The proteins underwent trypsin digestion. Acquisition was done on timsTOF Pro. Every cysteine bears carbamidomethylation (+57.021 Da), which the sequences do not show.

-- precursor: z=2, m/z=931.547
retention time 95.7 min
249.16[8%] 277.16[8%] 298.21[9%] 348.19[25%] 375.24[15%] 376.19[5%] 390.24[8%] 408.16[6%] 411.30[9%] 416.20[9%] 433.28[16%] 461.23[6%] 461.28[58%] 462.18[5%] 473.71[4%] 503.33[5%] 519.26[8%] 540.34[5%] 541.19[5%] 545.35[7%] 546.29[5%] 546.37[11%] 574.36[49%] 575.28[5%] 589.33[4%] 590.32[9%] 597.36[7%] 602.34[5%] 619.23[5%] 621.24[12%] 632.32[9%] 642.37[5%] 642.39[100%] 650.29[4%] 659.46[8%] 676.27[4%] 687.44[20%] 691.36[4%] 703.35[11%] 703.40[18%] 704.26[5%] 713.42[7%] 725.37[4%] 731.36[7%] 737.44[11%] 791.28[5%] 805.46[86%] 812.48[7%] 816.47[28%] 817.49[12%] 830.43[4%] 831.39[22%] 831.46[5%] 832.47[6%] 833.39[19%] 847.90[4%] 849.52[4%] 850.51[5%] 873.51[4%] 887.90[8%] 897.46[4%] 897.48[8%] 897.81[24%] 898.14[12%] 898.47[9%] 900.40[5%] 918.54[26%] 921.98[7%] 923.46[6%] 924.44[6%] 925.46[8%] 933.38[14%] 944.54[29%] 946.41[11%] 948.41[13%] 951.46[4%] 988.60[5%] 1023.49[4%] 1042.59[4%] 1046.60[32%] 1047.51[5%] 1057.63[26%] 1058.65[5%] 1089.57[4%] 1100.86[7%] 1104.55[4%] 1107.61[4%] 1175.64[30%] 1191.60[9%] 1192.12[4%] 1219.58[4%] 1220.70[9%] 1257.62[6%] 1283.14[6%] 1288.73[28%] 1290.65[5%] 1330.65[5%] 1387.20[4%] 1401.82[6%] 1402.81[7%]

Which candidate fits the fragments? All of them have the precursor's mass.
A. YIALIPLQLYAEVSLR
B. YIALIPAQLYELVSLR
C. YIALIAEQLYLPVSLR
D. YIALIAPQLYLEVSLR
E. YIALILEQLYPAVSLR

E fits best. Match counts for b and y ions: 7 for A, 7 for B, 7 for C, 7 for D and 17 for E.

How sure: 0.99
Explained peaks: 375.24 -> y_3, 545.35 -> y_5, 642.39 -> y_6, 805.46 -> y_7, 918.54 -> y_8, 1046.60 -> y_9, 1175.64 -> y_10, 1288.73 -> y_11, 1401.82 -> y_12, 277.16 -> b_2, 348.19 -> b_3, 461.28 -> b_4, 574.36 -> b_5, 687.44 -> b_6, 944.54 -> b_8, 1057.63 -> b_9, 1220.70 -> b_10, 249.16 -> a_2, 433.28 -> a_4, 546.37 -> a_5, 298.21 -> int. IAL, 411.30 -> int. IALI, 1402.81 -> y_12 13C